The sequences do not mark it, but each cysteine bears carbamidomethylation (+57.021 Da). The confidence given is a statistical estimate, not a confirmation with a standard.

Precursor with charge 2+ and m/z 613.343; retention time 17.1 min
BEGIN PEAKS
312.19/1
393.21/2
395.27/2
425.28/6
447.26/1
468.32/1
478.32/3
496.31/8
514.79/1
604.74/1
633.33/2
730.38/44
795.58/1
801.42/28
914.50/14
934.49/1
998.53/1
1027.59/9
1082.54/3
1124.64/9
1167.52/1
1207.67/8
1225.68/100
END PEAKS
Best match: TPLLAPGQ[Deamidated]GAATK (0.95)
Molecular formula: C54H92N14O18
Intensity explained: 91%
Bonds covered: 7 of 12
Neutral mass: 1224.671 Da
Order taken from the database: G7-Q8, G9-K13
Fragment assignments: 1225.68 -> p; 730.38 -> y8; 801.42 -> y9; 914.50 -> y10; 1027.59 -> y11; 1124.64 -> y12; 496.31 -> b5; 425.28 -> b4; 633.33 -> y7; 395.27 -> int(PLLA); 447.26 -> y5; 312.19 -> b3

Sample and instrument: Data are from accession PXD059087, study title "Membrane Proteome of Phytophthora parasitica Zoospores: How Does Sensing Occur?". Organism of origin: Phytophthora nicotianae. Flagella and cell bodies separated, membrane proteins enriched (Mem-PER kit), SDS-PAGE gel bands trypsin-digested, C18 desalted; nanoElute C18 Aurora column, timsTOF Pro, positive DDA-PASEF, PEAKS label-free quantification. Sample details: material: zoospore flagella membrane fraction; time: zoospore stage; medium: V8 liquid medium, then 2% water agar for 7 days, zoospores released in water; extract: membrane-enriched (Mem-PER), SDS-PAGE gel band in-gel tryptic digest. Digestion of the proteins employed trypsin. Run on timsTOF Pro.